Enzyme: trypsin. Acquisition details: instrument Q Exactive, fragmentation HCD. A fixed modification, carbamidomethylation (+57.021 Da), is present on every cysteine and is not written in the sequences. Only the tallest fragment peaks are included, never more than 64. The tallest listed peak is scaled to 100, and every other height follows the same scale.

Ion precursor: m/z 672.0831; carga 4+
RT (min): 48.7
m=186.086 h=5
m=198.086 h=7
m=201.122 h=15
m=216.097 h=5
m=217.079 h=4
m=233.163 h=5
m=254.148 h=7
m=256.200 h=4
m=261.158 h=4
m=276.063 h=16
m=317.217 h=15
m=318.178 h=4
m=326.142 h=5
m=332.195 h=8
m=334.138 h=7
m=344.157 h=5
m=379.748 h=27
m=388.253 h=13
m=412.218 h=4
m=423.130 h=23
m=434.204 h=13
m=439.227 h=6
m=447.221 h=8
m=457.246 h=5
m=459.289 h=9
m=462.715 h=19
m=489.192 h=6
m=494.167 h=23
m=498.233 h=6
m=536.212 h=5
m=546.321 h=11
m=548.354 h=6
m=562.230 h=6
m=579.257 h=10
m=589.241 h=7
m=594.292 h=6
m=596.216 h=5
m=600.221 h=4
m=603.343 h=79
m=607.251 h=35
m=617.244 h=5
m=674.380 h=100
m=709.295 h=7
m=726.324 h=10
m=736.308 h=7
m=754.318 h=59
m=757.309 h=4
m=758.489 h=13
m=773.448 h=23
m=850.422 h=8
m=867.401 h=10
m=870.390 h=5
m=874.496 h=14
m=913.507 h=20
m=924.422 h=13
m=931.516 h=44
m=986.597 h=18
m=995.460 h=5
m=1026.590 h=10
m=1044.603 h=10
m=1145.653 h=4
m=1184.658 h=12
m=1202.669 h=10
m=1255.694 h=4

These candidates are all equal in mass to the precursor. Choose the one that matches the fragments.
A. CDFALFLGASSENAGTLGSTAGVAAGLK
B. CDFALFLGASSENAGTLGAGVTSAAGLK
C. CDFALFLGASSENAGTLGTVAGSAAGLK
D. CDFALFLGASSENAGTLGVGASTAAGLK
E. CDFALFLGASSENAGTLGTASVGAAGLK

Selected: C, CDFALFLGASSENAGTLGTVAGSAAGLK. Number of matched b and y ions: 16 for A, 17 for B, 20 for C, 16 for D and 17 for E.

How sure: confident, 99%
Labelled peaks: 186.086 -> int. NA, 198.086 -> int. GAS-H2O, 201.122 -> int. TV, 216.097 -> int. GAS, 217.079 -> int. SE, 233.163 -> int. LF-CO, 261.158 -> int. LF, 276.063 -> b2, 317.217 -> y3, 318.178 -> int. FLG, 332.195 -> int. FAL, 334.138 -> int. DFA, 344.157 -> int. NAGT, 388.253 -> y4, 423.130 -> b3, 447.221 -> int. DFAL, 459.289 -> y5, 494.167 -> b4, 546.321 -> y6, 579.257 -> a5, 589.241 -> b5-H2O, 603.343 -> y7, 607.251 -> b5, 674.380 -> y8, 726.324 -> a6, 736.308 -> b6-H2O, 754.318 -> b6, 773.448 -> y9, 867.401 -> b7, 874.496 -> y10, 913.507 -> y11-H2O, 924.422 -> b8, 931.516 -> y11, 995.460 -> b9, 1026.590 -> y12-H2O, 1044.603 -> y12, 1145.653 -> y13, 1184.658 -> y14-H2O, 1202.669 -> y14, 1255.694 -> y15-H2O